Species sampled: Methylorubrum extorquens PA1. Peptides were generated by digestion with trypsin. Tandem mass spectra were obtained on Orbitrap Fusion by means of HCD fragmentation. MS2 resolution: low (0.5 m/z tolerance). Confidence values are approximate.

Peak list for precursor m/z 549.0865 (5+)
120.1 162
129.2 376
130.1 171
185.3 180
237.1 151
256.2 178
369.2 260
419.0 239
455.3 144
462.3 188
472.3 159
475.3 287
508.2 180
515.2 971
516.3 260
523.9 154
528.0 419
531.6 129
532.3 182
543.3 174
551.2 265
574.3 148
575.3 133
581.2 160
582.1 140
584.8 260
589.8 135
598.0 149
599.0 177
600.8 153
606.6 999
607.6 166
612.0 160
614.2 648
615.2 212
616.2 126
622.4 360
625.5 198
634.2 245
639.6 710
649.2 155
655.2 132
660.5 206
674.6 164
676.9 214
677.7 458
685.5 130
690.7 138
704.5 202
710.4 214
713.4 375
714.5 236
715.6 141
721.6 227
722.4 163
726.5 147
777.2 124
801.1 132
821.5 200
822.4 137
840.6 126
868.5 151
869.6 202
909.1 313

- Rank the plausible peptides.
  RGDADVVLVHDRPAEDKFVAEGFAK
Confidence: confident, 99%

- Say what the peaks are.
  120.1 imm(F), 129.2 a1 or y1-H2O, 515.2 b5, 516.3 b5 isotope, 551.2 y5, 606.6 y16^3, 614.2 b6, 615.2 b6 isotope, 622.4 y6, 639.6 y17^3, 713.4 b7, 840.6 y15^2, 868.5 y8, 909.1 y16^2

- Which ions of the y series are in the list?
  y5, y6, y8, y15, y16 and y17.

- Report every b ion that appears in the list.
  b5, b6 and b7.